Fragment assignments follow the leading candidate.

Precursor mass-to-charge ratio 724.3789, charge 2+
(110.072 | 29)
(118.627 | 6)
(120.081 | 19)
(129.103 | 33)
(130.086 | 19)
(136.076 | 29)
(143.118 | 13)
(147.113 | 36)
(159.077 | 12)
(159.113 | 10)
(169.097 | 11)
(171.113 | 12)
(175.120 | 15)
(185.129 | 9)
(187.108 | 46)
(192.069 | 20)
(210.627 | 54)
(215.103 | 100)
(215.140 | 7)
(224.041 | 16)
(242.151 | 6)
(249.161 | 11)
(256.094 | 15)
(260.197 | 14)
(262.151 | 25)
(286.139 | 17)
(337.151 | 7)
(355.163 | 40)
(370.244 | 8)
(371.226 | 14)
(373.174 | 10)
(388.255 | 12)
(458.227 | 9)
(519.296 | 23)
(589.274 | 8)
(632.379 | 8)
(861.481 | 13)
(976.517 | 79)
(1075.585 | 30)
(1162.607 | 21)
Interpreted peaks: 129.103 [y1-18], 130.086 [y1-17], 147.113 [y1], 159.077 [int. AS], 187.108 [a2], 215.103 [b2], 242.151 [int. QL], 260.197 [y2], 286.139 [b3], 355.163 [b4-18], 370.244 [y3-18], 371.226 [y3-17], 373.174 [b4], 388.255 [y3], 458.227 [int. DTQL], 519.296 [y4], 632.379 [y5], 861.481 [y7], 976.517 [y8], 1075.585 [y9], 1162.607 [y10]
Potential peptides:
- VDASVDTQLMQLK	99%
Mods: none
Calculated mass: 1446.7388 Da
Precursor mass error: +3.0 ppm
Bond coverage: 10 of 12
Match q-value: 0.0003
From protein: Probable flagellar assembly protein FliH (fliH, P23449)
Protein's organism: Bacillus subtilis

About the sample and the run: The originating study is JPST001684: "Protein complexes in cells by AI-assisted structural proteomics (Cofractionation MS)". In terms of species, the sample is from Bacillus subtilis subsp. subtilis str. 168. The sample: strain: 168. Digestion enzyme: trypsin. The instrument was Q Exactive.